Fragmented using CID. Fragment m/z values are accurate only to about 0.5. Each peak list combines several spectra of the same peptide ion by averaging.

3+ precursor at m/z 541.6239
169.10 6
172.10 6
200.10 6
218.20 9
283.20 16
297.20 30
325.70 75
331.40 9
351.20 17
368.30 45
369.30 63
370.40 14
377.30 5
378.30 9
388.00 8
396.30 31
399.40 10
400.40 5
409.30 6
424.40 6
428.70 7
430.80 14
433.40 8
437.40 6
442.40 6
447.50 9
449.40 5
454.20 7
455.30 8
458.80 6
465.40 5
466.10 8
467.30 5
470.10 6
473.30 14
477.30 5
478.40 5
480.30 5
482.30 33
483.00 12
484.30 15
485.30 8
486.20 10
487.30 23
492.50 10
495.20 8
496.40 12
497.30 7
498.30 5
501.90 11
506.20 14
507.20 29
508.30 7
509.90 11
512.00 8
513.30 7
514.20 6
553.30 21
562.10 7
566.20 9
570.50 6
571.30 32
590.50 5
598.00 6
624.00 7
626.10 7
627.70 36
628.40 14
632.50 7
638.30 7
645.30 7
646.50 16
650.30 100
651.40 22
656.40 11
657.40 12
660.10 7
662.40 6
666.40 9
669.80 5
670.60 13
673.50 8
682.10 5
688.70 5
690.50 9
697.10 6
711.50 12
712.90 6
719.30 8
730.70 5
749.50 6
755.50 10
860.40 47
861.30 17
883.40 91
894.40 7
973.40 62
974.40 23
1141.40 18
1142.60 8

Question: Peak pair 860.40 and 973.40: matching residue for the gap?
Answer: Difference 113.00, in line with leucine or isoleucine (L/I) (residue mass 113.08).

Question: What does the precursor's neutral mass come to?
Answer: Computed: 1621.850 Da. Method: (m/z − 1.00728) × 3.

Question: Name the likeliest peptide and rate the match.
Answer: ALVAENM(ox)DLPAIPPR
Probability: 0.99

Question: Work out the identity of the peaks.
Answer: 650.30: y6, 325.70: y6++, 369.30: y3, 973.40: b9, 860.40: b8, 627.70: b12++, 482.30: y4, 571.30: b11++, 487.30: b9++, 974.40: b9 13C, 651.40: y6 13C, 553.30: y5, 1141.40: b11, 351.20: y3-H2O, 861.30: b8 13C, 484.30: b5, 430.80: b8++ or y8-H2O++, 370.40: y3 13C, 670.60: y12++, 1142.60: b11 13C, 513.30: y9++

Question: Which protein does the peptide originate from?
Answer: Dipeptidyl carboxypeptidase (dcp, P24171), residues 580 to 594.

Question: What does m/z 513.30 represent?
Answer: m/z 513.30, ion y9++, the last 9 residues (MDLPAIPPR), charge 2+.

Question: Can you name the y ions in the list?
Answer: y3, y4, y5, y6, y9 and y12.

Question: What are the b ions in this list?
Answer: b5, b8, b9, b11 and b12.